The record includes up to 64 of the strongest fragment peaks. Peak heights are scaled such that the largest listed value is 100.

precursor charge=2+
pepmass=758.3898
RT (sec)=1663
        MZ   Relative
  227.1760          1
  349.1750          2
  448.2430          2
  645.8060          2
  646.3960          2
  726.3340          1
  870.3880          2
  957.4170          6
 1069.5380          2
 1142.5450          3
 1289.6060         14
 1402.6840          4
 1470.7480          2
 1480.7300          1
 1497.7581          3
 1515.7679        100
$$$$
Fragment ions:
349.1750,y3 +SDK
448.2430,y4 +V
726.3340,y6 +YD
870.3880,y8 +GS
957.4170,y9 +S
1142.5450,y10 +K[Carbamidomethyl]
1289.6060,y11 +F
1402.6840,y12 +L
227.1760,b2 +LL
646.3960,b5 +FK[Carbamidomethyl]S
1515.7679,parent
Hits:
1) LLFK[Carbamidomethyl]SGSYDVSDK | 90%
Mods: carbamidomethylation on K4 | Formula: C68H106N16O23 | Calculated mass: 1514.7617 Da | Explained intensity: 93% | Backbone bonds with an ion: 8 of 12 | From protein: Chemotaxis protein MotB (SAMN05444388_11065, A0A1M5SNU0) | Protein positions: 149-161 | Taxon: Flavobacterium johnsoniae | Precursor neutral mass: 1514.765 Da

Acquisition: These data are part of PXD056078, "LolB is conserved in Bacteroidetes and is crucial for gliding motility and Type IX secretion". The sample originates from Flavobacterium johnsoniae. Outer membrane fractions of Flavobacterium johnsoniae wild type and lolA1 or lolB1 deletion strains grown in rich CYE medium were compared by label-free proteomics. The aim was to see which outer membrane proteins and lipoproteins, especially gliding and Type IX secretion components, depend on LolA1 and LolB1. Proteins were subjected to digestion with trypsin. Mass spectrometer used: timsTOF Pro.